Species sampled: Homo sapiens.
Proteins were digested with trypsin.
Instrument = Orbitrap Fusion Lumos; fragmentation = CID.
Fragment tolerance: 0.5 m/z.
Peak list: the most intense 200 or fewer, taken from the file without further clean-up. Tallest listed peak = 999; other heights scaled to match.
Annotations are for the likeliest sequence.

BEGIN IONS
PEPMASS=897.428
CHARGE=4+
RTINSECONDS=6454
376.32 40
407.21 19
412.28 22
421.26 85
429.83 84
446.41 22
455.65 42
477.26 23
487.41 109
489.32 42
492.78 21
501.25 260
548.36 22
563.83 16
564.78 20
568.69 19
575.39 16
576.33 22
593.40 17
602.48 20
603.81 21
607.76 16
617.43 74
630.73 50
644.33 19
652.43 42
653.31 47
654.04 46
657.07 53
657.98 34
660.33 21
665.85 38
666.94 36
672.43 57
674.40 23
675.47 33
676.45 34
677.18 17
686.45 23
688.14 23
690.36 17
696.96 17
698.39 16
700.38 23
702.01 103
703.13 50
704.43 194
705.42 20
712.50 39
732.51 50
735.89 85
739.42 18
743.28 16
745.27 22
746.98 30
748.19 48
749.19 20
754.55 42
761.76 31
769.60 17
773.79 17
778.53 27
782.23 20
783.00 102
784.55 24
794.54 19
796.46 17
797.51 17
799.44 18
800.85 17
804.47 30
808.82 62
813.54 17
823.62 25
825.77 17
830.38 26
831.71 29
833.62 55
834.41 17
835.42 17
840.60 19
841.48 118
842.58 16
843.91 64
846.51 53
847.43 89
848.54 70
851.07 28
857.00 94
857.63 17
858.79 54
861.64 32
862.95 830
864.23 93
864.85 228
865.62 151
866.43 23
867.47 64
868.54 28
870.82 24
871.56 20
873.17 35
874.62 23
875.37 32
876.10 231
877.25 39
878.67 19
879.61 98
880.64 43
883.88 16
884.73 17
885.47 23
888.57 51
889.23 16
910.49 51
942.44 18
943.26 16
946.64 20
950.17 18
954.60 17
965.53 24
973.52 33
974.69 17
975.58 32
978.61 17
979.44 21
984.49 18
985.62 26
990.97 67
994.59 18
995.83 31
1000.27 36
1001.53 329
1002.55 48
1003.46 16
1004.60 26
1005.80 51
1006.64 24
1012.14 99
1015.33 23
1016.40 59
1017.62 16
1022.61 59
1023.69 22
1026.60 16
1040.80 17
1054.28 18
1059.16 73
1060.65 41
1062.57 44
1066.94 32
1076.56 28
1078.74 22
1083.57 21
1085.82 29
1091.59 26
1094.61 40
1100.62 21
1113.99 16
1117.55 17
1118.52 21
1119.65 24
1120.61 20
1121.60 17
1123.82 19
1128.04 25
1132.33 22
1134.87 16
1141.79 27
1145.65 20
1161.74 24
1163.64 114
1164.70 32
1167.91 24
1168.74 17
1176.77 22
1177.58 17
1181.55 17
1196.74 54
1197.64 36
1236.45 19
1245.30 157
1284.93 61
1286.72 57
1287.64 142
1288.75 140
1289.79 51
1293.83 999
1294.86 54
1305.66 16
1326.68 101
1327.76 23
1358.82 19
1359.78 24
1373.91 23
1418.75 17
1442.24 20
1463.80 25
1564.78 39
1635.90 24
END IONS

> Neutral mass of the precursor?
M = (m/z − 1.00728) × 4 = 3585.683 Da.

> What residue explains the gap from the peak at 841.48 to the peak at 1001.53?
The separation is 160.05, consistent with cysteine (C) with carbamidomethylation at residue mass 160.03.

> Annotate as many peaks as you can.
- 617.43: y5
- 846.51: y7
- 975.58: y8
- 1076.56: y9
- 1163.64: y10
- 1326.68: y11
- 1463.80: y12
- 1564.78: y13
- 783.00: y13++
- 1245.30: y22++
- 1293.83: y23++
- 862.95: y23+++
- 477.26: b2
- 576.33: b3
- 704.43: b4
- 841.48: b5
- 421.26: b5++
- 1001.53: b6
- 735.89: b11++
- 1012.14: b16++
- 686.45: b4-H2O
- 548.36: a3
- 501.25: b6++ or y4-NH3
- 705.42: b4 isotope
- 842.58: b5 isotope
- 1002.55: b6 isotope
- 1164.70: y10 isotope
- 1327.76: y11 isotope

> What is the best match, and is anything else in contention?
- [TMT6plex]-SC[Carbamidomethyl]VQHC[Carbamidomethyl]PPGFAPQVLDTHYSTENDVETIR: secure, 99%

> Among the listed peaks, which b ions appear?
b2, b3, b4, b5, b6, b11 and b16.

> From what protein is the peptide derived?
Furin (FURIN, P09958), residues 609 to 637.

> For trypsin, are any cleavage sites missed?
No, none.